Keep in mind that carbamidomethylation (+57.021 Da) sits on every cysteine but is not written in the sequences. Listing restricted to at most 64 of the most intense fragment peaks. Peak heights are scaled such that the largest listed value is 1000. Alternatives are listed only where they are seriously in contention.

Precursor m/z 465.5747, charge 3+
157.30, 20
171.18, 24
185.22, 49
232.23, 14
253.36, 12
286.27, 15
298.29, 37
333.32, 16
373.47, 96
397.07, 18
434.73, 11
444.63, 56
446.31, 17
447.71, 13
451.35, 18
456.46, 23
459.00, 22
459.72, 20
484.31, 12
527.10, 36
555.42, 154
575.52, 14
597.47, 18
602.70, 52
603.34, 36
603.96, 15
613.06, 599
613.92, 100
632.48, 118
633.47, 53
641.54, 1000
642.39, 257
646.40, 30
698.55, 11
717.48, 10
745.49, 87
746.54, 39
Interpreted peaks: {"527.10": "y(8)++", "555.42": "y(9)++", "613.06": "y(10)++", "641.54": "y(11)++", "171.18": "b(2)", "456.46": "b(5)", "603.34": "b(6)", "632.48": "y(11)-H2O++"}
Hits:
  LGDGLFLESCRK (prob. 99%)
Modifications: only the fixed ones
Formula: C60H99N17O19S
Calculated mass: 1393.7024 Da
Precursor mass error: -0.1 ppm
Cleavages seen: 6 of 11
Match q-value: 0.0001
Precursor neutral mass: 1393.702 Da
Stretches of unproven order: L7-K12

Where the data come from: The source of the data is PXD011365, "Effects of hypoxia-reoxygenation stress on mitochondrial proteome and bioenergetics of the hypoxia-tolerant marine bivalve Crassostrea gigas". Material from Magallana gigas was analysed. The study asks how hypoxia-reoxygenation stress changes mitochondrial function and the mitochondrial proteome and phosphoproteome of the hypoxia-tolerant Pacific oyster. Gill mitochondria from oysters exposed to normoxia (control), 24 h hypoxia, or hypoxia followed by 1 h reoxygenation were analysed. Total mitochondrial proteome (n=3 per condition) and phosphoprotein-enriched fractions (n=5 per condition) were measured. Recorded for this sample: material: gill mitochondria; extract: phosphoprotein-enriched mitochondrial proteins. The protease used was trypsin. Fragmentation type: CID. Fragment m/z values are accurate only to about 0.5.